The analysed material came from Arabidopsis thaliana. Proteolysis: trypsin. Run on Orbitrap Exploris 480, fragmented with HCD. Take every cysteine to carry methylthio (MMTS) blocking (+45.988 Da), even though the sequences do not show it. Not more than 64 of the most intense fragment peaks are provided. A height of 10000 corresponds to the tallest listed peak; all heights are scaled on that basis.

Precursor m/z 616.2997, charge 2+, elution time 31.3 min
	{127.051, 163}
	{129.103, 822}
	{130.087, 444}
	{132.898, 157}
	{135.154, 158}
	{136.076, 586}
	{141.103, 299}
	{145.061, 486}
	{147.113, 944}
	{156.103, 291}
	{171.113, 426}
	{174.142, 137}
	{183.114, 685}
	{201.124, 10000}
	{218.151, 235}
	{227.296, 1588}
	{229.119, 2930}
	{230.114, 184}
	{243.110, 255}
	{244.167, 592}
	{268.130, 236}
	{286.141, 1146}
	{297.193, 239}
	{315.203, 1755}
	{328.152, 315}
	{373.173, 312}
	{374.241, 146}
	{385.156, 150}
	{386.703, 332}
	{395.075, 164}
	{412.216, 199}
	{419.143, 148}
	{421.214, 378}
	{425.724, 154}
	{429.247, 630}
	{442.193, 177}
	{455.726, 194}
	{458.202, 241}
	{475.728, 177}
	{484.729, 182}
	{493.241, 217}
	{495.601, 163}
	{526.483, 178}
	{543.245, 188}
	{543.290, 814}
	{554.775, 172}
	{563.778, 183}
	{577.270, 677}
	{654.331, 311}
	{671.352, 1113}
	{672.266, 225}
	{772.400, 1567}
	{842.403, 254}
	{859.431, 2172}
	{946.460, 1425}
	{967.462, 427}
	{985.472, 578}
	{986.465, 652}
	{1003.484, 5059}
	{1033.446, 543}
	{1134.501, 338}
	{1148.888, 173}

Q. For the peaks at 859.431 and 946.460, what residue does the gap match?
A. The residue matching the gap of 87.029 is serine (S), residue mass 87.032.

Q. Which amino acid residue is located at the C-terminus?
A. K = lysine.

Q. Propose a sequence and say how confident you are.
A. {"DLGSSTQNNPAK": 0.99}

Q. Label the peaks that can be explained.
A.
- 201.124: a2+
- 1003.484: y10+
- 229.119: b2+
- 859.431: y8+
- 315.203: y3+
- 772.400: y7+
- 946.460: y9+
- 286.141: b3+
- 671.352: y6+
- 147.113: y1+
- 129.103: y1-H2O+
- 543.290: y5+
- 986.465: y10-NH3+
- 429.247: y4+
- 985.472: y10-H2O+
- 145.061: int. GS
- 130.087: y1-NH3+
- 171.113: int. LG
- 421.214: y8-H2O++
- 386.703: y7++
- 373.173: b4+
- 243.110: int. QN
- 842.403: y8-NH3+
- 458.202: int. TQNN
- 297.193: y3-H2O+
- 268.130: b3-H2O+
- 218.151: y2+
- 493.241: y10-H2O++
- 543.245: b6-H2O+
- 230.114: int. TQ
- 442.193: b5-H2O+
- 127.051: int. GS-H2O

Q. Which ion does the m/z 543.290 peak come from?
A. That's y5+ at m/z 543.290, in other words the last 5 residues (NNPAK), charge 1+.

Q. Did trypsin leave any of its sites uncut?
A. No missed cleavages.